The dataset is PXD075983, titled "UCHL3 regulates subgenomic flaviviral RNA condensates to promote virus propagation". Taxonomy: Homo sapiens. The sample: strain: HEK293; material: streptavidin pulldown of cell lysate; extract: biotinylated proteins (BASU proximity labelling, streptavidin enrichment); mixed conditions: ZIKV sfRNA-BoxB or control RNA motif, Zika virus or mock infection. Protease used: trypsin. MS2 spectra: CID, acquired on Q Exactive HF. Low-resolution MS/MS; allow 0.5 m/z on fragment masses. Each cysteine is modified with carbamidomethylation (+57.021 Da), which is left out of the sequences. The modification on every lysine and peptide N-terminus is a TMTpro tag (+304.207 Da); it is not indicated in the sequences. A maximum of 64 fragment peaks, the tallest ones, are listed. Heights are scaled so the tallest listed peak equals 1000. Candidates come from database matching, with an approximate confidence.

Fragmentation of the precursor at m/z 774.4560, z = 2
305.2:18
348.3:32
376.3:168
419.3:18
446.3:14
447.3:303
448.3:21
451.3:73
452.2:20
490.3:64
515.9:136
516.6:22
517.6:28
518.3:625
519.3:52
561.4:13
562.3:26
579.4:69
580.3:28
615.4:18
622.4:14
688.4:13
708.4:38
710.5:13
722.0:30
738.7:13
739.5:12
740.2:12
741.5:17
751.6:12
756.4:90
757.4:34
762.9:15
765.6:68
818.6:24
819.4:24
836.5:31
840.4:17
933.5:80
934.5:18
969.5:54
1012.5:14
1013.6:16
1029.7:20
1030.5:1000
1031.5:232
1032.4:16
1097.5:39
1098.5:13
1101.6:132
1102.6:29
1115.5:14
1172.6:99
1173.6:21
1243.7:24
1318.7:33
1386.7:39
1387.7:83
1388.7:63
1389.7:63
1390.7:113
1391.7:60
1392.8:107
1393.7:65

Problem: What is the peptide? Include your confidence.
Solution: AAAPPQEQK, probability 99%

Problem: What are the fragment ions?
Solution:
ion	m/z
y1	451.3
y2	579.4
y3	708.4
y4	836.5
y5	933.5
y6	1030.5
y6²⁺	515.9
y7	1101.6
y8	1172.6
b1	376.3
b2	447.3
b3	518.3
b4	615.4
b6	840.4
b7	969.5
b8	1097.5
y2-NH3	562.3
y4-H2O	818.6
y4-NH3	819.4
a1	348.3
a2	419.3
a3	490.3
parent-H2O²⁺	765.6
b2 iso1	448.3
y1 iso1	452.2
b3 iso1	519.3
y2 iso1	580.3
y5 iso1	934.5
y6 iso1	1031.5
b8 iso1	1098.5
y7 iso1	1102.6
y8 iso1	1173.6

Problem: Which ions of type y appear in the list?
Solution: y1, y2, y3, y4, y5, y6, y7 and y8.

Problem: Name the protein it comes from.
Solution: Polyadenylate-binding protein 4 (PABPC4, Q13310), residues 560 to 568.

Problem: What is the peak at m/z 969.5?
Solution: m/z 969.5 corresponds to b7, i.e. the first 7 residues (AAAPPQE), charge 1+.